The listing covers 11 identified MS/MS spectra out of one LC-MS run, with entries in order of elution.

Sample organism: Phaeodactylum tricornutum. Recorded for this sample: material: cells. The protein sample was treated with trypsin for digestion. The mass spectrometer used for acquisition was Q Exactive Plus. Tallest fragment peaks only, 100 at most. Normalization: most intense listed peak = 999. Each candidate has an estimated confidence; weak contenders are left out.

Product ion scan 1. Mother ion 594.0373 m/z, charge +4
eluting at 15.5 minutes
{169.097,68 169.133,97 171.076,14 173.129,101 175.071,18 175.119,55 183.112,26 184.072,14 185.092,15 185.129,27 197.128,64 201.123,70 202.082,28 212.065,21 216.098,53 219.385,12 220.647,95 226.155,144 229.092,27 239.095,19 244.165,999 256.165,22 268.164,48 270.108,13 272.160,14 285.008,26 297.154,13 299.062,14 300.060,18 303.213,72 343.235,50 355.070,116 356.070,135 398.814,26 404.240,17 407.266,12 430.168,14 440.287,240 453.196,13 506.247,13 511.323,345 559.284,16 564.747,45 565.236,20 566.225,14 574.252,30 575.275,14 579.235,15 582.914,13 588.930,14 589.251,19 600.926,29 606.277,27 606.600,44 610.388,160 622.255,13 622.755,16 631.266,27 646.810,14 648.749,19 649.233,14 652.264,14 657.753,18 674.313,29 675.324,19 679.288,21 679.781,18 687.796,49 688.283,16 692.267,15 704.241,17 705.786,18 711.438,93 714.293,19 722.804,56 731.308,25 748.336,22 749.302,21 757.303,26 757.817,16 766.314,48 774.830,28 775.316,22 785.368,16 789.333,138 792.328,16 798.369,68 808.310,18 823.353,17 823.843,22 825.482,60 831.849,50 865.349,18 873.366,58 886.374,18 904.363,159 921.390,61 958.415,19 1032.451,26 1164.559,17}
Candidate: LSSRDDDDKNNNSSNTVAPVPK (99%)
Mods: none
Molecular formula: C95H157N31O40
Intensity explained: 72%
Backbone bonds with an ion: 15 of 21
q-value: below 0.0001
Protein: Uncharacterized protein (PTTT1_LOCUS10867, A0A8J9T864)
Neutral mass: 2372.120 Da
Order not shown by the fragments: L1-S2, S3-D5, P21-K22
Assignments:
244.165	y2
343.235	y3
440.287	y4
220.647	y4²⁺
511.323	y5
256.165	y5²⁺
610.388	y6
711.438	y7
825.482	y8
201.123	b2
559.284	b5
674.313	b6
789.333	b7
904.363	b8
1032.451	b9
687.796	b12²⁺
731.308	b13²⁺
774.830	b14²⁺
831.849	b15²⁺
226.155	y2-H2O
404.240	y8-H2O²⁺
183.112	b2-H2O
564.747	b10-H2O²⁺
565.236	b10-NH3²⁺
622.255	b11-NH3²⁺
679.288	b12-NH3²⁺
722.804	b13-NH3²⁺
766.314	b14-NH3²⁺
873.366	b16-H2O²⁺
958.415	b18-H2O²⁺
173.129	a2
169.097	AP internal
169.133	PV-CO internal
175.071	SS internal
184.072	NS-H2O internal
197.128	PV internal
202.082	NS internal
216.098	NT internal
229.092	NN internal
268.164	VAP internal
272.160	TVA internal
430.168	NNNS internal
622.755	b11-NH3²⁺ 13C

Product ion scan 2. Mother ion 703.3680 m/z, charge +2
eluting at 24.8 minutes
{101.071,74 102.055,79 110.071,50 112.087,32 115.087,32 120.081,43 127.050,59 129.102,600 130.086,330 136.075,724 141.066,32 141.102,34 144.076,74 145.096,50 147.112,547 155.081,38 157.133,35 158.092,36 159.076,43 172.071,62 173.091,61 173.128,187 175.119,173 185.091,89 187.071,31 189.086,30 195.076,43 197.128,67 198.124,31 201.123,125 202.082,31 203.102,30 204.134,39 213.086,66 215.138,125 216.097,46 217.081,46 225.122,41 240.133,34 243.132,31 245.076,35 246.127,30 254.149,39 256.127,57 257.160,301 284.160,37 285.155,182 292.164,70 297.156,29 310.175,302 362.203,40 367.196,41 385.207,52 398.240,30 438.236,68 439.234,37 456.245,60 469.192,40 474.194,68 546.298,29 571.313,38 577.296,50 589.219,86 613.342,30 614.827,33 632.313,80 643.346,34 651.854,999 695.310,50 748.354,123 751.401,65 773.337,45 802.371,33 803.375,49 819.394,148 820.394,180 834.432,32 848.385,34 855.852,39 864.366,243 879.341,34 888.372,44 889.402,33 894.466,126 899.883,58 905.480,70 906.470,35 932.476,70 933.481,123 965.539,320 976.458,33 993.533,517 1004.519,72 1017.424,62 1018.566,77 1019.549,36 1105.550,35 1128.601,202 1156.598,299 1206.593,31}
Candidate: SLTTAIAGNSQNTK (99%)
Mods: none
Molecular formula: C57H100N18O23
Intensity explained: 24%
Backbone bonds with an ion: 7 of 13
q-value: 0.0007
Protein: 3-hydroxyisobutyryl-CoA hydrolase (PTTT1_LOCUS54192, A0A8J9U0B6)
Neutral mass: 1404.721 Da
Order not shown by the fragments: S1-L2, T3-A5, G8-N9, S10-Q11, N12-T13
Assignments:
147.112	y1
362.203	y3
577.296	y5
748.354	y7
819.394	y8
932.476	y9
201.123	b2
129.102	y1-H2O
130.086	y1-NH3
802.371	y8-NH3
284.160	b3-H2O
385.207	b4-H2O
456.245	b5-H2O
173.128	a2
101.071	imm Q

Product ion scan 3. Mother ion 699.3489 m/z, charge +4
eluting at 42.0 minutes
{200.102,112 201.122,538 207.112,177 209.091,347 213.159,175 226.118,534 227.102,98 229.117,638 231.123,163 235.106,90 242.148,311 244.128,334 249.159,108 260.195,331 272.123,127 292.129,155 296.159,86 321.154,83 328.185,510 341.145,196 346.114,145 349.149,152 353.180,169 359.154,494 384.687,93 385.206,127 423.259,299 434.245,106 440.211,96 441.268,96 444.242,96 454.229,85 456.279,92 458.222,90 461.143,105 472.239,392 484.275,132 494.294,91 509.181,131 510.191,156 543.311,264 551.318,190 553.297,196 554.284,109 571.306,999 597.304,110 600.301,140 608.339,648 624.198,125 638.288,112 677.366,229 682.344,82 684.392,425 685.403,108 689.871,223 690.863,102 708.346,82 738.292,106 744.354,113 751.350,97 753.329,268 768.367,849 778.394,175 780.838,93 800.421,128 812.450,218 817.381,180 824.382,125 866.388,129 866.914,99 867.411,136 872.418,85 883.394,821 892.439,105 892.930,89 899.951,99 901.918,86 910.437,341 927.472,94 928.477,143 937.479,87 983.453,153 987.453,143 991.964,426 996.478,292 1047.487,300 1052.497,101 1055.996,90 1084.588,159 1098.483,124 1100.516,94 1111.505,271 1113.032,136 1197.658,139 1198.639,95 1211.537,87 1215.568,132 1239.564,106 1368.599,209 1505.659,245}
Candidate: DKDLVIQYSVKHEQDLDC(+57.02)GGAYIK (99%)
Mods: carbamidomethylation on C18
Molecular formula: C122H192N32O41S
Intensity explained: 72%
Backbone bonds with an ion: 21 of 23
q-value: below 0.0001
Protein: Calreticulin (PHATRDRAFT_41172, B7GDH4)
Neutral mass: 2793.366 Da
Order not shown by the fragments: D1-K2, I23-K24
Assignments:
260.195	y2
423.259	y3
494.294	y4
551.318	y5
608.339	y6
768.367	y7
384.687	y7²⁺
883.394	y8
996.478	y9
1111.505	y10
1239.564	y11
1368.599	y12
1505.659	y13
753.329	y13²⁺
817.381	y14²⁺
866.914	y15²⁺
910.437	y16²⁺
991.964	y17²⁺
1055.996	y18²⁺
244.128	b2
359.154	b3
472.239	b4
571.306	b5
684.392	b6
812.450	b7
899.951	b15²⁺
600.301	b15³⁺
296.159	y6-NH3²⁺
751.350	y7-NH3
901.918	y16-NH3²⁺
983.453	y17-NH3²⁺
1047.487	y18-NH3²⁺
226.118	b2-H2O
227.102	b2-NH3
341.145	b3-H2O
454.229	b4-H2O
553.297	b5-H2O
554.284	b5-NH3
444.242	a4
543.311	a5
201.122	DL-CO internal
207.112	AY-CO internal
213.159	LV internal
229.117	DL internal
235.106	AY internal
242.148	IQ internal
292.129	QY internal
328.185	DLV internal
346.114	C(+57.02)GGA internal
349.149	GGAY internal
441.268	DLVI internal
456.279	KDLV internal
510.191	HEQD internal
867.411	y15²⁺ 13C

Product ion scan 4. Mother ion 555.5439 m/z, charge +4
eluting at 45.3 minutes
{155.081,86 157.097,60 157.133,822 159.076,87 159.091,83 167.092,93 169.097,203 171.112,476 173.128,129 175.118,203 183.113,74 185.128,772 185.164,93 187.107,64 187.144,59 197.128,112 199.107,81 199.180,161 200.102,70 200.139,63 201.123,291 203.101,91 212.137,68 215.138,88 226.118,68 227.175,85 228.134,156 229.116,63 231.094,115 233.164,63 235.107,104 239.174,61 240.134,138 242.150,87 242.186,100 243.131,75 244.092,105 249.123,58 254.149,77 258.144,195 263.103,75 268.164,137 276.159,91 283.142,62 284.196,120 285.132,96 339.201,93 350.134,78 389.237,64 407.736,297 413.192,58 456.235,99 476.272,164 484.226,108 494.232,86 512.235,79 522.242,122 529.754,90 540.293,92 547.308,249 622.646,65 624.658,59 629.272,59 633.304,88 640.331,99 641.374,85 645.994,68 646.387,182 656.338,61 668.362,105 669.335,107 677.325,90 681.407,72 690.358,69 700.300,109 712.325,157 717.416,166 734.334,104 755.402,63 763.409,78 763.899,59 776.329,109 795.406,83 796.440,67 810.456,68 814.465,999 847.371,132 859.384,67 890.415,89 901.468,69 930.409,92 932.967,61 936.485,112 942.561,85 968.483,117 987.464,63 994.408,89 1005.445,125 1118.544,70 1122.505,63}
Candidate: LAVAGAFHTDFM(+15.99)KPAVASLEK (99%)
Mods: oxidation on M12
Molecular formula: C101H159N25O29S
Intensity explained: 41%
Backbone bonds with an ion: 11 of 20
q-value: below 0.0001
Neutral mass: 2218.146 Da
Order not shown by the fragments: L1-A2, G5-F7, H8-M12, A15-V16, E20-K21
Assignments:
276.159	y2
389.237	y3
476.272	y4
547.308	y5
717.416	y7
814.465	y8
407.736	y8²⁺
942.561	y9
795.406	y14²⁺
932.967	y17²⁺
968.483	y18²⁺
645.994	y18³⁺
185.128	b2
284.196	b3
258.144	y2-H2O
763.409	y14-CH4SO²⁺
936.485	y18-CH4SO²⁺
157.133	a2
200.102	AGA internal
228.134	VAG internal
242.150	AVA internal
268.164	PAV internal
339.201	PAVA internal
413.192	GAFH internal

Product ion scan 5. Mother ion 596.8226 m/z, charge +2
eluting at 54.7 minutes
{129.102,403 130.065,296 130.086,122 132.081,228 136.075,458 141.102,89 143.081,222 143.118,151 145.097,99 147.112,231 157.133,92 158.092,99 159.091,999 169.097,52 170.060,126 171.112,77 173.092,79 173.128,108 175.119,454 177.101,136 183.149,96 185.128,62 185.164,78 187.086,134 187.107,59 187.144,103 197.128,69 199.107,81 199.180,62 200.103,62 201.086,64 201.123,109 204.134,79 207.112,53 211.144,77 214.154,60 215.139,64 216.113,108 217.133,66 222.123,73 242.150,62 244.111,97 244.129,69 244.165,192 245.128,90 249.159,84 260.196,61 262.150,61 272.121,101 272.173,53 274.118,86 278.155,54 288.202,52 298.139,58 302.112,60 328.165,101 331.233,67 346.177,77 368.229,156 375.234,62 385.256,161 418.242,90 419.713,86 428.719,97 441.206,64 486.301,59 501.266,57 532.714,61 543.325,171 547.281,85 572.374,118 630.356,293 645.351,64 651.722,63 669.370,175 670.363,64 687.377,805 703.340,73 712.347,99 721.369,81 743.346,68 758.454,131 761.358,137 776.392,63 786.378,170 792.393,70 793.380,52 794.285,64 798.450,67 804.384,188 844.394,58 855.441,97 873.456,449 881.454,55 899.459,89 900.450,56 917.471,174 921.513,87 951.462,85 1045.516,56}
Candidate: AAEYWIQALK (99%)
Mods: none
Molecular formula: C57H85N13O15
Intensity explained: 25%
Backbone bonds with an ion: 7 of 9
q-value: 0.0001
Protein: Photosystem I assembly protein Ycf3 (ycf3, A0T0D3)
Neutral mass: 1191.631 Da
Order not shown by the fragments: I6-Q7
Assignments:
147.112	y1
260.196	y2
331.233	y3
572.374	y5
758.454	y6
921.513	y7
143.081	b2
272.121	b3
129.102	y1-H2O
130.086	y1-NH3
844.394	b7-H2O
244.129	a3
136.075	imm Y
159.091	imm W

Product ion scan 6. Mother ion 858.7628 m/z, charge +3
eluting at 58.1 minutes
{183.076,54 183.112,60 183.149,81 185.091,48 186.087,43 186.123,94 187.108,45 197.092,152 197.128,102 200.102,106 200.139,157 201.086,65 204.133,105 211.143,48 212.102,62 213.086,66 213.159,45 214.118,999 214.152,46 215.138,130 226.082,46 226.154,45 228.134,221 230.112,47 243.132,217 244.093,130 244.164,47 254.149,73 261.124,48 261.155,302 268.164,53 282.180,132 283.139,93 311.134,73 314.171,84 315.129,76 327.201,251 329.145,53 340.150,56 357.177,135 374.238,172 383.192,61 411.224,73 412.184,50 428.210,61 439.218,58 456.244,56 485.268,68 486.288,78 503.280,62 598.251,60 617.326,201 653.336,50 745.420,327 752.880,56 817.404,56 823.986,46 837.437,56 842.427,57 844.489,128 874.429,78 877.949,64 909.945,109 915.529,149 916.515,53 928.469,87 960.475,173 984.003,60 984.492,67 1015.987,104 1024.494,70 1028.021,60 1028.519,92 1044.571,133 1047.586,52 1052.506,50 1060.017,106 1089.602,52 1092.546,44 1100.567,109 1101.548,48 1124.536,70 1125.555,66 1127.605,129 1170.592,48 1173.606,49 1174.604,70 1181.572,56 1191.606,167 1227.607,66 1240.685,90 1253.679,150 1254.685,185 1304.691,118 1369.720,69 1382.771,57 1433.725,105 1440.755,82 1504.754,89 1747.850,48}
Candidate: VNLEAQTANEAELM(+15.99)EAVKNELGGK (99%)
Mods: oxidation on M14
Molecular formula: C107H180N30O41S
Intensity explained: 72%
Backbone bonds with an ion: 21 of 23
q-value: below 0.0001
Protein: CHORD domain-containing protein (PTTT1_LOCUS38897, A0A8J9TTU7)
Neutral mass: 2573.267 Da
Order not shown by the fragments: V1-N2, G23-K24
Assignments:
204.133	y2
261.155	y3
374.238	y4
503.280	y5
617.326	y6
745.420	y7
844.489	y8
915.529	y9
1044.571	y10
1191.606	y11
1304.691	y12
1433.725	y13
1504.754	y14
752.880	y14²⁺
817.404	y15²⁺
1747.850	y16
874.429	y16²⁺
909.945	y17²⁺
960.475	y18²⁺
1024.494	y19²⁺
1060.017	y20²⁺
1124.536	y21²⁺
214.118	b2
327.201	b3
456.244	b4
187.108	y2-NH3
485.268	y5-H2O
1127.605	y11-CH4SO
1240.685	y12-CH4SO
1369.720	y13-CH4SO
842.427	y16-CH4SO²⁺
877.949	y17-CH4SO²⁺
928.469	y18-CH4SO²⁺
1015.987	y19-NH3²⁺
1028.021	y20-CH4SO²⁺
1092.546	y21-CH4SO²⁺
197.092	b2-NH3
439.218	b4-NH3
1052.506	b10-H2O
186.123	a2
183.076	EA-H2O internal
186.087	AN internal
200.102	AQ internal
200.139	NL-CO internal
201.086	EA internal
212.102	QT-H2O internal
215.138	LE-CO internal
226.082	NE-H2O internal
228.134	NL internal
230.112	QT internal
243.132	LE internal
244.093	NE internal
261.124	LM(+15.99) internal
311.134	EAQ-H2O internal
314.171	LEA internal
315.129	ANE internal
329.145	EAQ internal
357.177	NLE internal
428.210	NLEA internal
1028.519	y20-CH4SO²⁺ 13C

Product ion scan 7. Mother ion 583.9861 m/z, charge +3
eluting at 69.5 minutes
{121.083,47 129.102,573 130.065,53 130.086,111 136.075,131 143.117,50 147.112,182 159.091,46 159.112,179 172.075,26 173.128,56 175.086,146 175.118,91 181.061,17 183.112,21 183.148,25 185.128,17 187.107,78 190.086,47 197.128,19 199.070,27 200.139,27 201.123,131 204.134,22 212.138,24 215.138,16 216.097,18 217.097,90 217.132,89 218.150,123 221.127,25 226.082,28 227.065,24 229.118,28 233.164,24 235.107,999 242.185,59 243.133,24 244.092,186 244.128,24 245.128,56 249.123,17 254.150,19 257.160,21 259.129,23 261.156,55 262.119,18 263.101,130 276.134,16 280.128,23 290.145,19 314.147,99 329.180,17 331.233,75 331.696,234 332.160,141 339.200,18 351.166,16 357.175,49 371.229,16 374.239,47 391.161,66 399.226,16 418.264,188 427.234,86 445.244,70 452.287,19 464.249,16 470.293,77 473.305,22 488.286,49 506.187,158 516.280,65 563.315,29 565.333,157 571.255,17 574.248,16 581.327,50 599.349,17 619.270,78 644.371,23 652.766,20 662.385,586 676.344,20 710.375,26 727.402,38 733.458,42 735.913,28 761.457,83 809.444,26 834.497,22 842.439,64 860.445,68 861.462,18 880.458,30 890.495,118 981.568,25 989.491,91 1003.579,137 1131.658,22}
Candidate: DFQDIKLEVPFSLAK (99%)
Mods: none
Molecular formula: C82H128N18O24
Intensity explained: 71%
Backbone bonds with an ion: 13 of 14
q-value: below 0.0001
Protein: Uncharacterized protein (PTTT1_LOCUS52371, A0A8J9X8J5)
Neutral mass: 1748.936 Da
Order not shown by the fragments: D1-F2
Assignments:
147.112	y1
218.150	y2
331.233	y3
418.264	y4
565.333	y5
662.385	y6
331.696	y6²⁺
761.457	y7
890.495	y8
1003.579	y9
263.101	b2
391.161	b3
506.187	b4
619.270	b5
860.445	b7
989.491	b8
129.102	y1-H2O
130.086	y1-NH3
200.139	y2-H2O
201.123	y2-NH3
644.371	y6-H2O
735.913	y13-NH3²⁺
809.444	y14-NH3²⁺
842.439	b7-H2O
235.107	a2
185.128	LA internal
197.128	VP internal
215.138	LE-CO internal
216.097	QD-CO internal
217.132	PF-CO internal
229.118	DI internal
242.185	IK internal
243.133	LE internal
244.092	QD internal
245.128	PF internal
276.134	FQ internal
314.147	PFS-H2O internal
332.160	PFS internal
357.175	QDI internal
371.229	KLE internal
445.244	PFSL internal
470.293	DIKL internal
516.280	PFSLA internal

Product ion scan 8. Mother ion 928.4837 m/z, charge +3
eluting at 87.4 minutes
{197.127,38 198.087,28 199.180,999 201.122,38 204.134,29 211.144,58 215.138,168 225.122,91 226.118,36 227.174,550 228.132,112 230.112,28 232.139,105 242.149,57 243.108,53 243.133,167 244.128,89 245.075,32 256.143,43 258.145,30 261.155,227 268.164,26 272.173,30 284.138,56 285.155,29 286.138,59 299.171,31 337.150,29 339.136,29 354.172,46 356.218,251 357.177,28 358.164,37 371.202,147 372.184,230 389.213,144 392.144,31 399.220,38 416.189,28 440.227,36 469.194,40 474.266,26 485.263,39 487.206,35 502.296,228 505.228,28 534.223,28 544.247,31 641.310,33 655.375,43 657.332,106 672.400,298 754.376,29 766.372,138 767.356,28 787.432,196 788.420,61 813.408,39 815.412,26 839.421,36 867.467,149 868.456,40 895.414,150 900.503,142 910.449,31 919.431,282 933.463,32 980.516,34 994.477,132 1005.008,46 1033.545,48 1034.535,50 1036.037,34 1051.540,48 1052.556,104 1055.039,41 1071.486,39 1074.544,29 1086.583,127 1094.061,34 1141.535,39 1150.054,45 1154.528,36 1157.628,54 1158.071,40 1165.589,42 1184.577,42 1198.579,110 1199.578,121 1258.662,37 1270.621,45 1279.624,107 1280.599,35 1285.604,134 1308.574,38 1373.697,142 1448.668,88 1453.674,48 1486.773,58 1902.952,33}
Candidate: LIELEDFVSNHIDTAWLDGIIQNK (99%)
Mods: none
Molecular formula: C126H195N31O40
Intensity explained: 59%
Backbone bonds with an ion: 15 of 23
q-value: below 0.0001
Protein: biotin carboxylase (PTTT1_LOCUS32699, A0A8J9T785)
Neutral mass: 2782.429 Da
Order not shown by the fragments: E5-D6, F7-H11, G19-I20, N23-K24
Assignments:
261.155	y2
389.213	y3
502.296	y4
672.400	y6
787.432	y7
900.503	y8
1086.583	y9
1157.628	y10
1258.662	y11
1373.697	y12
1486.773	y13
1036.037	y18²⁺
1158.071	y20²⁺
227.174	b2
356.218	b3
244.128	y2-NH3
371.202	y3-H2O
372.184	y3-NH3
485.263	y4-NH3
655.375	y6-NH3
1270.621	y22-NH3²⁺
1279.624	b11-H2O
1280.599	b11-NH3
754.376	b13-H2O²⁺
933.463	b16-H2O²⁺
199.180	a2
215.138	IE-CO internal
225.122	IE-H2O internal
242.149	IQ internal
243.108	QN internal
243.133	IE internal
245.075	ED internal
286.138	LDG internal
339.136	SNH internal
392.144	EDF internal
399.220	LDGI internal
505.228	LEDF internal

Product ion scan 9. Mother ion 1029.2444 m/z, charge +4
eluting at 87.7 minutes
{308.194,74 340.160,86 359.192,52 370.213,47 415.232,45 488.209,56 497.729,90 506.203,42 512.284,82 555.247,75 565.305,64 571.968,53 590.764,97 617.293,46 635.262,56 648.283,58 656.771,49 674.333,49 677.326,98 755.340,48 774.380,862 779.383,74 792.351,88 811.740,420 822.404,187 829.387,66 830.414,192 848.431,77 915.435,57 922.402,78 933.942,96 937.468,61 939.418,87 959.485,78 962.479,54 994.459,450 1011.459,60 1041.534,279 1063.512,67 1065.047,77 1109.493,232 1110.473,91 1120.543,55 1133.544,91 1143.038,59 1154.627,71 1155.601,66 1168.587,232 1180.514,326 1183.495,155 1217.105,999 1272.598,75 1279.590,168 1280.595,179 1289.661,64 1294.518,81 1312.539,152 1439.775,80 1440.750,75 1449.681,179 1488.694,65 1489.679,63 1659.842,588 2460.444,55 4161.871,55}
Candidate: TSVATNM(+15.99)AFEDELGAQPPLGFFDPLGLVADGDQEKFDR (90%)
Mods: oxidation on M7
Molecular formula: C182H273N45O62S
Intensity explained: 63%
Backbone bonds with an ion: 16 of 37
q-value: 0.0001
Neutral mass: 4112.948 Da
Order not shown by the fragments: T1-A4, T5-A8, E10-D11, L13-Q16, P18-L19, G20-D23, P24-L25, G26-L27, G31-D32, Q33-E34, K35-R38
Assignments:
565.305	y4
822.404	y6
994.459	y8
497.729	y8²⁺
1109.493	y9
555.247	y9²⁺
1180.514	y10
590.764	y10²⁺
1279.590	y11
1449.681	y13
1659.842	y15
830.414	y15²⁺
1063.512	y19²⁺
1168.587	y21²⁺
779.383	y21³⁺
1217.105	y22²⁺
811.740	y22³⁺
359.192	b4
792.351	b8
939.418	b9
1183.495	b11
1312.539	b12
677.326	y5-NH3
922.402	b9-NH3
1294.518	b12-H2O
1489.679	b15-CH4SO
308.194	PPL internal
415.232	PLGF internal
512.284	PPLGF internal
1280.595	y11 13C

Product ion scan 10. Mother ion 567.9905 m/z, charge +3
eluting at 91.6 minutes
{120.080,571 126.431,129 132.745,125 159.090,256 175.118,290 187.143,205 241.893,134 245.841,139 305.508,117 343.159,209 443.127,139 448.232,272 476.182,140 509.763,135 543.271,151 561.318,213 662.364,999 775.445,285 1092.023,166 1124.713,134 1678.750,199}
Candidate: VTINDIASIITLC(+57.02)LR (90%)
Mods: carbamidomethylation on C13
Molecular formula: C74H132N20O23S
Intensity explained: 48%
Backbone bonds with an ion: 6 of 14
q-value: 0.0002
Protein: Mg-protoporphyrin IX chelatase (chlI, A0A6B9XTZ5)
Neutral mass: 1700.950 Da
Order not shown by the fragments: V1-D5, I6-I9, C13-L14
Assignments:
175.118	y1
448.232	y3
561.318	y4
662.364	y5
775.445	y6
543.271	b5
343.159	IND internal

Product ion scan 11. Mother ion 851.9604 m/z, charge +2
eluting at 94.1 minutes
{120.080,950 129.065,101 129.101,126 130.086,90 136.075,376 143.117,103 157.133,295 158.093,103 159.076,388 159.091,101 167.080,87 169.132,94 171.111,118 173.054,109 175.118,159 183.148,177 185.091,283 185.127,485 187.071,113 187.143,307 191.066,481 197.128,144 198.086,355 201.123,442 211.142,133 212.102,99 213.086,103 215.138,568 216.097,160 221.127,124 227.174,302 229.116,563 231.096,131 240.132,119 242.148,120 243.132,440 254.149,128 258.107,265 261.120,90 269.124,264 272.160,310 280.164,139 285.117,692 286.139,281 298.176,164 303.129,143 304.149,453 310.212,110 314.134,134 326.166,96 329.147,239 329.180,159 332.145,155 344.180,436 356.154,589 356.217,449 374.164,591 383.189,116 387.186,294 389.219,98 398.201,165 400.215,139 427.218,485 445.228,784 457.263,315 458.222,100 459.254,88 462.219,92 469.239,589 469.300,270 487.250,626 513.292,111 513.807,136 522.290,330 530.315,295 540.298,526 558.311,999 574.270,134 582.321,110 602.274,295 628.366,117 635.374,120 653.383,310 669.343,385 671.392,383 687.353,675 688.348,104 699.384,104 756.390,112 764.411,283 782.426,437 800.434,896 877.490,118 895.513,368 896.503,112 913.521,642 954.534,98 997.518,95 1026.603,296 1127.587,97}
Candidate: ITTELIEIISGASALDG (99%)
Mods: none
Molecular formula: C74H127N17O28
Intensity explained: 45%
Backbone bonds with an ion: 10 of 16
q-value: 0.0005
Protein: ATP synthase subunit gamma, mitochondrial (PHATRDRAFT_18398, B7FTE2)
Neutral mass: 1701.906 Da
Order not shown by the fragments: I1-T2, T3-E4, S10-A12, S13-A14, D16-G17
Assignments:
191.066	y2
304.149	y3
462.219	y5
215.138	b2
445.228	b4
558.311	b5
671.392	b6
800.434	b7
913.521	b8
1026.603	b9
173.054	y2-H2O
286.139	y3-H2O
1127.587	y12-H2O
197.128	b2-H2O
298.176	b3-H2O
427.218	b4-H2O
540.298	b5-H2O
653.383	b6-H2O
782.426	b7-H2O
895.513	b8-H2O
187.143	a2
530.315	a5
198.086	SGA-H2O internal
216.097	SGA internal
254.149	SAL-H2O internal
272.160	SAL internal
303.129	SGAS internal
314.134	TTE-H2O internal
329.180	ISGA internal
332.145	TTE internal
344.180	TEL internal
356.217	ELI internal
387.186	SALD internal
457.263	TELI internal
469.300	LIEI internal